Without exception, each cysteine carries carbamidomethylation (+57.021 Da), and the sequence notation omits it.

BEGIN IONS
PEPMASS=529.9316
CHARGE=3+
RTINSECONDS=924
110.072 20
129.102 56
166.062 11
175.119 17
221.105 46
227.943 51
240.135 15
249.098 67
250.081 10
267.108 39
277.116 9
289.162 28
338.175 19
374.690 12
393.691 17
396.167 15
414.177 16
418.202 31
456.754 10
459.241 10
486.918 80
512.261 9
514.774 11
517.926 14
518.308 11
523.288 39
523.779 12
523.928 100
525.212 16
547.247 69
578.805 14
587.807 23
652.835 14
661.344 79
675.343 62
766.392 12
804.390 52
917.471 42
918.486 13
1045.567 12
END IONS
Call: EHFEKLEKEENR, probability 0.99
Bonds covered: 11 of 11 | Measured neutral mass: 1586.773 Da | Residues the ladder does not order: none
Peak labels: 175.119 (y1), 289.162 (y2), 418.202 (y3), 547.247 (y4), 675.343 (y5), 338.175 (y5^2), 804.390 (y6), 917.471 (y7), 459.241 (y7^2), 1045.567 (y8), 523.288 (y8^2), 587.807 (y9^2), 661.344 (y10^2), 486.918 (y11^3), 267.108 (b2), 414.177 (b3), 393.691 (y6-H2O^2), 514.774 (y8-NH3^2), 578.805 (y9-H2O^2), 652.835 (y10-NH3^2), 249.098 (b2-H2O), 396.167 (b3-H2O), 525.212 (b4-H2O), 766.392 (b6-H2O), 512.261 (b8-H2O^2), 523.928 (precursor-H2O^3), 110.072 (imm(H))

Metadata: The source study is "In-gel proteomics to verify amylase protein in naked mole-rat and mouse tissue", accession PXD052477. Species in the dataset: Mus musculus and Heterocephalus glaber. Conditions of this sample: extract: in-gel tryptic digest. The proteins were cleaved with trypsin. MS2 spectra: HCD, acquired on Orbitrap Exploris 480.